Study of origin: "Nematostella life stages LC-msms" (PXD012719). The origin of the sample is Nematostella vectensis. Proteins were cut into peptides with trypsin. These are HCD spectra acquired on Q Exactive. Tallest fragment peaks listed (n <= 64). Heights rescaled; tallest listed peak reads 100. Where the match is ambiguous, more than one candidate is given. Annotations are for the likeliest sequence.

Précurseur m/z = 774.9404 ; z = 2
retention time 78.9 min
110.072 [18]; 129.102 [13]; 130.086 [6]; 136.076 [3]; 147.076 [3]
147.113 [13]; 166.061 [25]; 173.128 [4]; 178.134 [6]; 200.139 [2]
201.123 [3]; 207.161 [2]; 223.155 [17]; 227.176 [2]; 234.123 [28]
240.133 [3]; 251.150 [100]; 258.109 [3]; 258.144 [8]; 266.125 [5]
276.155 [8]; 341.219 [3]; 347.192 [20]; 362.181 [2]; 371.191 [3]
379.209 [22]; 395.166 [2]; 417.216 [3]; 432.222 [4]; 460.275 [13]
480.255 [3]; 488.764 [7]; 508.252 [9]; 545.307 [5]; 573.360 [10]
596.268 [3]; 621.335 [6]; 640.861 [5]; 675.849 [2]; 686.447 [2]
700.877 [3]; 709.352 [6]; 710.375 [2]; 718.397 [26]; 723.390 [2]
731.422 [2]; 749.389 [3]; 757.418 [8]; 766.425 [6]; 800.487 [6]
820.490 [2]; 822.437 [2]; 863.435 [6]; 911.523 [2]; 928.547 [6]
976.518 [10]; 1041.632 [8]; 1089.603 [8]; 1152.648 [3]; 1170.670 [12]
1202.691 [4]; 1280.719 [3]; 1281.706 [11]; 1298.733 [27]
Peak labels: 147.113 -> y1, 276.155 -> y2, 347.192 -> y3, 460.275 -> y4, 573.360 -> y5, 686.447 -> y6, 800.487 -> y7, 928.547 -> y8, 1041.632 -> y9, 1170.670 -> y10, 1298.733 -> y11, 718.397 -> y12++, 251.150 -> b2, 379.209 -> b3, 508.252 -> b4, 621.335 -> b5, 749.389 -> b6, 863.435 -> b7, 432.222 -> b7++, 976.518 -> b8, 488.764 -> b8++, 1089.603 -> b9, 545.307 -> b9++, 1202.691 -> b10, 129.102 -> y1-H2O, 130.086 -> y1-NH3, 258.144 -> y2-H2O, 911.523 -> y8-NH3, 1280.719 -> y11-H2O, 1281.706 -> y11-NH3, 640.861 -> y11-H2O++, 362.181 -> b3-NH3, 480.255 -> b8-NH3++, 223.155 -> a2, 766.425 -> p-NH3++, 227.176 -> int(IL), 258.109 -> int(QE), 266.125 -> int(HQ), 341.219 -> int(NIL), 371.191 -> int(QEL), 395.166 -> int(HQE), 110.072 -> imm H
Best hit: LHQELQNILLAEK - confident, 99%
Modified residues: none
Calculated mass: 1547.8671 Da
Cleavages seen: 12 of 12
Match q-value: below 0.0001
Protein's organism: Nematostella vectensis